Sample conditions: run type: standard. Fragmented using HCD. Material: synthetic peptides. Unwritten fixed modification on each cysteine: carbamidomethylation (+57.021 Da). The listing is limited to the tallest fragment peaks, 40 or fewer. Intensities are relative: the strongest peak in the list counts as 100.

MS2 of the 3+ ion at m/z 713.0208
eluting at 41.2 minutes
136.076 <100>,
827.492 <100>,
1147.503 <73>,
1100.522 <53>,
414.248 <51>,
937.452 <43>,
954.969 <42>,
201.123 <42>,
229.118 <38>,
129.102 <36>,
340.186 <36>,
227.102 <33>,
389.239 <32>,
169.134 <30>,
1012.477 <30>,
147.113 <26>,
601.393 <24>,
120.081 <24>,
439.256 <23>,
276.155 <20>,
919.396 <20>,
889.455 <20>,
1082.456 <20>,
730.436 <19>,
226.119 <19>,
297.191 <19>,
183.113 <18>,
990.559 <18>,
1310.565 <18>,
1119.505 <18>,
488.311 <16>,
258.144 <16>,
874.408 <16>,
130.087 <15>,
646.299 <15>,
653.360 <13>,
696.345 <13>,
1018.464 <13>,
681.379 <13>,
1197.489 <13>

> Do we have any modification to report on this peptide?
No reportable modification.

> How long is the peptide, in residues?
19 amino acid residues.

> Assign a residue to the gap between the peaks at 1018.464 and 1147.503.
The observed gap, 129.039, agrees with the residue mass of glutamate (E), 129.043.

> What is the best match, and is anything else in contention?
LDMGSRVDGSEYPELVLEK, probability 0.99

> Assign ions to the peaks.
- 129.10: y1-H2O
- 130.09: y1-NH3
- 136.08: immonium Y
- 147.11: y1
- 201.12: a2
- 227.10: PE internal
- 229.12: b2
- 258.14: y2-H2O
- 276.16: y2
- 340.19: PEL internal
- 389.24: y3
- 414.25: y7 2+
- 439.26: PELV internal
- 488.31: y4
- 601.39: y5
- 681.38: PELVLE internal
- 730.44: y6
- 827.49: y7
- 874.41: b8
- 889.46: y16 2+
- 954.97: y17 2+
- 990.56: y8
- 1012.48: y18 2+
- 1018.46: b10
- 1119.51: a11
- 1147.50: b11
- 1310.57: b12